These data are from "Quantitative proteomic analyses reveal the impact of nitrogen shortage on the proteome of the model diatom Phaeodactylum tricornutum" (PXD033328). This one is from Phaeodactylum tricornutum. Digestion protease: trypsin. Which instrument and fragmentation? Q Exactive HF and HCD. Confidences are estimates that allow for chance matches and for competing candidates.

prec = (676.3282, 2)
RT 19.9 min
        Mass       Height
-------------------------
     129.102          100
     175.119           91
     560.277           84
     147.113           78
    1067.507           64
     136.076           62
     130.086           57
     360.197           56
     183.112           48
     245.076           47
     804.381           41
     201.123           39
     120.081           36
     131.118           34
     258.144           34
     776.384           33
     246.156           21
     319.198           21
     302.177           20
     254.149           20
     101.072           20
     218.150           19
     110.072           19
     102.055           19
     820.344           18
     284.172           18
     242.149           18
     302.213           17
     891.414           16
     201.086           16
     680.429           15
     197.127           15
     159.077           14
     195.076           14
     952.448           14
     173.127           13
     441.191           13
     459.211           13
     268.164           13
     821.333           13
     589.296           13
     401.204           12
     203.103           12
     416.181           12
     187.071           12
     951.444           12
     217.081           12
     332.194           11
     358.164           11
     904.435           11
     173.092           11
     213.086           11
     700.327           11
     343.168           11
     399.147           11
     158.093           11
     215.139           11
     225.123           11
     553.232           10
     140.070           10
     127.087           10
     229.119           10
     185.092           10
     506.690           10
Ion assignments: y1+ +K at 147.113, y2+ +A at 218.150, y3+ +N at 332.194, y5+ +QE at 589.296, y7+ +SQ at 804.381, y8+ +F at 951.444, b2+ +LS at 201.123, b4+ +AE at 401.204, b8+ at 891.414, y1-H2O+ at 129.102, y1-NH3+ at 130.086, y6-NH3+ at 700.327, b2-H2O+ at 183.112, b3-H2O+ at 254.149, a2+ at 173.127, imm. Q at 101.072, imm. E at 102.055, imm. F at 120.081, y8+ 13C at 952.448
First choice: LSAEFSQQENAK (0.99)
Error: +0.2 ppm
Explained intensity: 37%
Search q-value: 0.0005
Source protein: Histidine--tRNA ligase, cytoplasmic (PTTT1_LOCUS33023, A0A8J9T006)
Protein positions: 375-386
Taxon: Phaeodactylum tricornutum
Observed mass: 1350.642 Da